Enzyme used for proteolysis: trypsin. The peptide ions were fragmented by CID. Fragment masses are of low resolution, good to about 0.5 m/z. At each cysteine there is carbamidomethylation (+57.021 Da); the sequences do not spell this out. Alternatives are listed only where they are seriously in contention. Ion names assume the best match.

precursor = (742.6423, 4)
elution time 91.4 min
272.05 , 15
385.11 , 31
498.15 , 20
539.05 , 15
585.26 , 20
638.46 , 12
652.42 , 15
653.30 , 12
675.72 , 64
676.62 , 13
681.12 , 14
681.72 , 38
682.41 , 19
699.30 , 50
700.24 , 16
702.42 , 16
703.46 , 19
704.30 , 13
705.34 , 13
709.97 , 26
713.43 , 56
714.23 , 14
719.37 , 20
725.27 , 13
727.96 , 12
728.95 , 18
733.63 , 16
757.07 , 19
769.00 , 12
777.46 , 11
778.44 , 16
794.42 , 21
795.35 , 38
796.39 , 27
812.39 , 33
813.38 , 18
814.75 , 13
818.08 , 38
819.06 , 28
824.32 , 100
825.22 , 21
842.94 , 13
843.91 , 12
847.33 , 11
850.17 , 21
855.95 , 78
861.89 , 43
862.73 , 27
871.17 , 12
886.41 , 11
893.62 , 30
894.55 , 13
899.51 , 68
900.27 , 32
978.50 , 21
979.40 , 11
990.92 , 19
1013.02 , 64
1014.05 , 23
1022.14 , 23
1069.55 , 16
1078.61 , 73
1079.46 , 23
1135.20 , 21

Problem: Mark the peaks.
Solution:
272.05  y2 +PR
385.11  y3 +L
498.15  y4 +L
585.26  y5 +S
699.30  y6 +N
812.39  y7 +L
990.92  y17^2
652.42  b13^2
978.50  b18^2
1022.14  b19^2 +S
681.72  b19^3
1078.61  b20^2 +I
1135.20  b21^2 +L
861.89  b24^3 +NSL
899.51  b25^3 +L
794.42  y7-18
1013.02  b19-18^2
1069.55  b20-18^2
719.37  y12^2 or b20^3
795.35  b22^3 or y7-17
700.24  y6 13C
813.38  y7 13C

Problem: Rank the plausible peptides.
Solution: GGPQSVIHVLADEVQHCQSILNSLLPR [high, 99%]

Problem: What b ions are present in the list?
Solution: b13, b18, b19, b20, b21, b24 and b25.

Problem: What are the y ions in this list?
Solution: y2, y3, y4, y5, y6, y7 and y17.